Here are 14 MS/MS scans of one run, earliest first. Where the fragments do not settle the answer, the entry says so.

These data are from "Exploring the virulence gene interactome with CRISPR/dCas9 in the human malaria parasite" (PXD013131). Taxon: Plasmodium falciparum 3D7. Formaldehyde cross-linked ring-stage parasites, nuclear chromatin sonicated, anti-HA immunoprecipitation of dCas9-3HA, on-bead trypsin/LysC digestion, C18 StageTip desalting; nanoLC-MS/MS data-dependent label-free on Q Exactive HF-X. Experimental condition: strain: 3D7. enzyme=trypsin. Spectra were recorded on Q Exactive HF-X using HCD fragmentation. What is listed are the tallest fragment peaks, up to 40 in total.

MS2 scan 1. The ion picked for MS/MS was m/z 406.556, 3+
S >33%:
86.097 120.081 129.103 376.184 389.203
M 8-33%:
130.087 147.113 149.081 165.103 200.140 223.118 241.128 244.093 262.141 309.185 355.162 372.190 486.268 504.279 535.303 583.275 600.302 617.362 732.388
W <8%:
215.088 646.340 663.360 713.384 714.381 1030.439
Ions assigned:
147.11: y1 +K
262.14: y2 +D
376.18: y3 +N
504.28: y4 +K
617.36: y5 +L
309.19: y5++
732.39: y6 +D
372.19: b3 +KEN
600.30: b5 +ID
713.38: b6 +L
129.10: y1-H2O
130.09: y1-NH3
486.27: y4-H2O
714.38: y6-H2O
355.16: b3-NH3
583.28: b5-NH3
244.09: int EN
86.10: imm(L/I)
Hits:
1. KENIDLKNDK isolated at M+1 [99%]
Measured neutral mass: 1216.646 Da (M+1 peak) | Residues the ladder does not order: K1-N3

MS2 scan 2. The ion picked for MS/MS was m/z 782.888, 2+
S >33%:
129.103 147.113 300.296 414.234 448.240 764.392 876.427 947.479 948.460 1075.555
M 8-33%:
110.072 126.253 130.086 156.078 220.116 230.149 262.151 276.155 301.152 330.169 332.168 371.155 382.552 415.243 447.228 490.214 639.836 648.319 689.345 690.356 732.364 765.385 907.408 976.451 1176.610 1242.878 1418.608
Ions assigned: no assignments
Hits: not identified
Measured neutral mass: 1563.761 Da

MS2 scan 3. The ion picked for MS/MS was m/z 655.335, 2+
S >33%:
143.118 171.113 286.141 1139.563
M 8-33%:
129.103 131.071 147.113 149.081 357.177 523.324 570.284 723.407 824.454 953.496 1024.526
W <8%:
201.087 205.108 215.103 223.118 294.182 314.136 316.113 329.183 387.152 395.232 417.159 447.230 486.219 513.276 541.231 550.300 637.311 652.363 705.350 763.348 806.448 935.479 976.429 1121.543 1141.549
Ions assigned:
147.11: y1 +K
294.18: y2 +F
395.23: y3 +T
523.32: y4 +K
652.36: y5 +E
723.41: y6 +A
824.45: y7 +T
953.50: y8 +E
1024.53: y9 +A
1139.56: y10 +D
570.28: y10++
171.11: b2 +AV
286.14: b3 +D
357.18: b4 +A
486.22: b5 +E
129.10: y1-H2O
806.45: y7-H2O
935.48: y8-H2O
1121.54: y10-H2O
143.12: a2
329.18: a4
201.09: int AE
215.10: int VD
316.11: int DAE
417.16: int DAET
Hits:
1. AVDAETAEKTFK [75%]
2. none of these [25%]
Measured neutral mass: 1308.655 Da

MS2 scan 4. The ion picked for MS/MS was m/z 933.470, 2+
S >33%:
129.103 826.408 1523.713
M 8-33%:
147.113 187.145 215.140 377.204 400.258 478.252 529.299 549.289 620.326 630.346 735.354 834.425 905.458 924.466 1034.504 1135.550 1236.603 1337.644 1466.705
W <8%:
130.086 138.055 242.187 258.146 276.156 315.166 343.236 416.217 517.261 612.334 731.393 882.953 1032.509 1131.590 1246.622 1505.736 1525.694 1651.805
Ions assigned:
147.11: y1 +K
276.16: y2 +E
377.20: y3 +T
478.25: y4 +T
549.29: y5 +A
620.33: y6 +A
735.35: y7 +D
834.43: y8 +V
905.46: y9 +A
1034.50: y10 +E
1135.55: y11 +T
1236.60: y12 +T
1337.64: y13 +T
1466.71: y14 +E
1523.71: y15 +G
1651.81: y16 +K
826.41: y16++
882.95: y17++ +L
215.14: b2 +TL
343.24: b3 +K
400.26: b4 +G
529.30: b5 +E
630.35: b6 +T
731.39: b7 +T
1131.59: b11
1246.62: b12 +D
129.10: y1-H2O
130.09: y1-NH3
258.15: y2-H2O
612.33: b6-H2O
187.15: a2
924.47: parent-H2O++
242.19: int LK
315.17: int KGE
416.22: int KGET
Hits:
1. TLKGETTTEAVDAATTEK [75%]
2. none of these [25%]
Measured neutral mass: 1864.925 Da

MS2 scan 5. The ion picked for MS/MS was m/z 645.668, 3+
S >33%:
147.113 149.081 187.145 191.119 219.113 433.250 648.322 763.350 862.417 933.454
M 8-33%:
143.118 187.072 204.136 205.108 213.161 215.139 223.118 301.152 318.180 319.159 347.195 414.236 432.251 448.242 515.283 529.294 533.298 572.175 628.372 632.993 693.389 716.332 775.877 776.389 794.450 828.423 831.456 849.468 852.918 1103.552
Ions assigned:
147.11: y1 +K
347.20: y3 +AE
448.24: y4 +T
648.32: y6 +AE
763.35: y7 +D
862.42: y8 +V
933.45: y9 +A
1103.55: y10 +K(+42.01)
215.14: b2 +TL
529.29: b5 +KGE
187.15: a2
143.12: imm(K(ac))
Hits:
1. TLKGETTTK(+42.01)AVDAETAEK [80%]
2. TLK(+42.01)GETTTKAVDAETAEK [10%]
These differ only in where the modification sits.
Measured neutral mass: 1933.982 Da

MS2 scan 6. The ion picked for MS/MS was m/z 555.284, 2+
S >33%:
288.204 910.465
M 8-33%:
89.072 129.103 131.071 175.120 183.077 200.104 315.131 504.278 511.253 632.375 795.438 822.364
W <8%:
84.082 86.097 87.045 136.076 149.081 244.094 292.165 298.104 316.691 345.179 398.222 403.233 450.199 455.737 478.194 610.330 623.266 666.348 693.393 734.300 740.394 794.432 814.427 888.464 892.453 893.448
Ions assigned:
175.12: y1 +R
288.20: y2 +L
403.23: y3 +D
504.28: y4 +T
632.38: y5 +K
316.69: y5++
795.44: y6 +Y
398.22: y6++
910.47: y7 +D
455.74: y7++
200.10: b2 +AQ
315.13: b3 +D
478.19: b4 +Y
822.36: b7 +KTD
892.45: y7-H2O
511.25: y8-NH3++
183.08: b2-NH3
298.10: b3-NH3
450.20: a4
244.09: int QD
292.17: int YK
345.18: int KTD
84.08: imm(K-NH3)
86.10: imm(L/I)
136.08: imm(Y)
Hits:
1. AQDYKTDLR [99%]
Measured neutral mass: 1108.553 Da | Specificity: one end was not made by the enzyme | Residues the ladder does not order: A1-Q2

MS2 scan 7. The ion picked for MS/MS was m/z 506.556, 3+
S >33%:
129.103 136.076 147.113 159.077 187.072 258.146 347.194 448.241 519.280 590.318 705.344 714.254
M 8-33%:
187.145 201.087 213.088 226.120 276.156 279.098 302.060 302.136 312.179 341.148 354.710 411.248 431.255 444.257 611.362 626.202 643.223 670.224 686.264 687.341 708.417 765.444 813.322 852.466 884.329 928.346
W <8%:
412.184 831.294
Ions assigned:
147.11: y1 +K
276.16: y2 +E
347.19: y3 +A
448.24: y4 +T
519.28: y5 +A
590.32: y6 +A
705.34: y7 +D
187.07: b2 +GE
643.22: b6
714.25: b7 +A
813.32: b8 +V
928.35: b9 +D
129.10: y1-H2O
258.15: y2-H2O
159.08: a2
686.26: a7
201.09: int AE
302.14: int TAE
Hits:
1. GETTTEAVDAATAEK plus an aluminium ion in place of three protons (+23.958 Da), site not determined [90%]
Measured neutral mass: 1516.646 Da

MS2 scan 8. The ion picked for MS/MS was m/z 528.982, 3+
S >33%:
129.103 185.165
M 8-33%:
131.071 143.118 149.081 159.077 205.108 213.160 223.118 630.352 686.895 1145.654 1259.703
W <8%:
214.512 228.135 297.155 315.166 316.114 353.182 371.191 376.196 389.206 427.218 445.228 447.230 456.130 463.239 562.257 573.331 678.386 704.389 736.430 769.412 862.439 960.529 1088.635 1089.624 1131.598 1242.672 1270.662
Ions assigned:
1088.64: y10
1145.65: y11 +G
573.33: y11++
1259.70: y12 +N
630.35: y12++
686.90: y13++ +I
736.43: y14++ +V
213.16: b2 +LV
129.10: y1-H2O
1242.67: y12-NH3
678.39: y13-NH3++
185.17: a2
228.14: int IN
297.16: int KGE(-18.01)
Hits:
1. LVINGKTLKGE(-18.01)TTTK [20%]
2. LVINGKT(-18.01)LKGETTTK [15%]
3. LVINGKTLKGET(-18.01)TTK [15%]
4. LVINGKTLKGETT(-18.01)TK [15%]
5. none of these [35%]
These differ only in where the modification sits.
Measured neutral mass: 1583.924 Da

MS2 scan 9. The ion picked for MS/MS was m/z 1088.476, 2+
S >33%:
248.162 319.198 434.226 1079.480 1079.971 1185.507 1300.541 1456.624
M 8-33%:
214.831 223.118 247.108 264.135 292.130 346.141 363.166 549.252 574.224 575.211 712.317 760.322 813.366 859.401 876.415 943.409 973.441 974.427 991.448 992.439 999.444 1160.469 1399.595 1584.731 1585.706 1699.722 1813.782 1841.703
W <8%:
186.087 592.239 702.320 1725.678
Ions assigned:
248.16: y2 +TK
319.20: y3 +A
434.23: y4 +D
549.25: y5 +D
712.32: y6 +Y
813.37: y7 +T
999.44: y8 +W
1185.51: y10 +GE
1300.54: y11 +D
1399.60: y12 +V
1456.62: y13 +G
1584.73: y14 +K
1699.72: y15 +D
1813.78: y16 +N
292.13: b2 +QY
363.17: b3 +A
592.24: b5 +ND
876.42: b8 +KGV
991.45: b9 +D
346.14: b3-NH3
574.22: b5-H2O
575.21: b5-NH3
702.32: b6-H2O
760.32: b7-NH3
859.40: b8-NH3
973.44: b9-H2O
974.43: b9-NH3
1160.47: b11-NH3
264.14: a2
1079.48: parent-H2O++
1079.97: parent-NH3++
186.09: int AN
Hits:
1. QYANDKGVDGEWTYDDATK [75%]
2. none of these [25%]
Measured neutral mass: 2174.937 Da

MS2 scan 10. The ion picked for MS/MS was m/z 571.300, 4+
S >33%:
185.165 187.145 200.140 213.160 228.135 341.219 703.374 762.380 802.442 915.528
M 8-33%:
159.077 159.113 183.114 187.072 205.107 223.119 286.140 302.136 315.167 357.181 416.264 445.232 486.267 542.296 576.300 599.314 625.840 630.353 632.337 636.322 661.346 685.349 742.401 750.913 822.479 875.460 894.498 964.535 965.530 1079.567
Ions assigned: no assignments
Hits: unassigned
Measured neutral mass: 2281.171 Da

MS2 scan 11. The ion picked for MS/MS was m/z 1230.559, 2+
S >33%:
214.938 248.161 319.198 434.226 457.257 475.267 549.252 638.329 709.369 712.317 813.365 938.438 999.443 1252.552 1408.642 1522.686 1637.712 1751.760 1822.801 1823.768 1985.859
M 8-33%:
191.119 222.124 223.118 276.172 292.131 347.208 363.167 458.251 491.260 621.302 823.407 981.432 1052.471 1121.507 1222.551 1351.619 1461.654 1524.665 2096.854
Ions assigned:
248.16: y2 +TK
319.20: y3 +A
434.23: y4 +D
549.25: y5 +D
712.32: y6 +Y
813.37: y7 +T
999.44: y8 +W
1252.55: y11 +D(-18.01)GV
1351.62: y12 +V
1408.64: y13 +G
1522.69: y14 +N
1637.71: y15 +D
1751.76: y16 +N
1822.80: y17 +A
1985.86: y18 +Y
1121.51: y20++ +KQ
347.21: b3 +AFK
475.27: b4 +Q
638.33: b5 +Y
709.37: b6 +A
823.41: b7 +N
938.44: b8 +D
1052.47: b9 +N
981.43: y8-H2O
457.26: b4-H2O
621.30: b5-NH3
191.12: a2
276.17: int FK
292.13: int QY
363.17: int QYA
491.26: int KQYA
Hits:
1. AFKQYANDNGVD(-18.01)GVWTYDDATK [85%]
2. none of these [15%]
Measured neutral mass: 2459.103 Da | Residues the ladder does not order: A1-F2, D12-V14, T21-K22

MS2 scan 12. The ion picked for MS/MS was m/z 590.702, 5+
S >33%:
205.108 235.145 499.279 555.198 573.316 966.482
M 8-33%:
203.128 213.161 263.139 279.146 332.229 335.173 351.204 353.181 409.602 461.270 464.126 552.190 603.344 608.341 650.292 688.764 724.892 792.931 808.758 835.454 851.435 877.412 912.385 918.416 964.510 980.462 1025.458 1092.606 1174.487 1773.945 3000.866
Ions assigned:
332.23: y3 +GKK
461.27: y4 +E
608.34: y5 +F
964.51: y8 +ENI
1092.61: y9 +K
603.34: y10++ +I
724.89: y12++ +NE
808.76: y22+++
263.14: b2 +VY
235.15: a2
Hits:
1. VYFDPAHESGAINVNEIKENIFEGKK isolated at M+1 [90%]
Measured neutral mass: 2948.474 Da (M+1 peak) | Residues the ladder does not order: V1-Y2, F3-D4, P5-V14, N15-E16, E19-I21, G24-K26

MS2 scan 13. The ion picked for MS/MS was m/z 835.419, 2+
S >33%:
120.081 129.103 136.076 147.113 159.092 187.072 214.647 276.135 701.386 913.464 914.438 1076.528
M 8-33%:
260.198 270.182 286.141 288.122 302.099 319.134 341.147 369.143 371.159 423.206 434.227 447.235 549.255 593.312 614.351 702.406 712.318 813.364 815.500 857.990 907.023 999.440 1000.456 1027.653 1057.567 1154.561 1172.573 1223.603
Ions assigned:
147.11: y1 +K
260.20: y2 +I
614.35: y5 +PEQ
701.39: y6 +S
913.46: y8 +PD
1076.53: y9 +Y
1223.60: y10 +F
593.31: b5
129.10: y1-H2O
423.21: int FQF
120.08: imm(F)
136.08: imm(Y)
Hits:
1. AVFQFYPDSPEQIK isolated at M+1 [99%]
Measured neutral mass: 1668.823 Da (M+1 peak) | Residues the ladder does not order: A1-Q4, P7-D8, P10-Q12

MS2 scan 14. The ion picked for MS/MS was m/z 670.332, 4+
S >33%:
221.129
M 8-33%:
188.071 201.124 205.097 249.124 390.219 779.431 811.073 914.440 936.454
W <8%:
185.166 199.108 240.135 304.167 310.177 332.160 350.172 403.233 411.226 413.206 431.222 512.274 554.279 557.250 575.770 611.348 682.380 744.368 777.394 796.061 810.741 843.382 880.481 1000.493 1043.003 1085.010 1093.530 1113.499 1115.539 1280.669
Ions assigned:
310.18: y2 +YK
411.23: y3 +T
512.27: y4 +T
611.35: y5 +V
682.38: y6 +A
779.43: y7 +P
390.22: y7++
880.48: y8 +T
1280.67: y12
936.45: y17++
1000.49: y18++ +K
1115.54: y20++ +TE
810.74: y22+++ +TV
249.12: b2 +TF
350.17: b3 +T
843.38: b15++
332.16: b3-H2O
221.13: a2
199.11: int TP
201.12: int TV
811.07: y22+++ isotope
Hits:
1. TFTVTEKPEVIDASELTPAVTTYK with a calcium ion in place of two protons (+37.947 Da); the site is not settled [90%]
Measured neutral mass: 2677.299 Da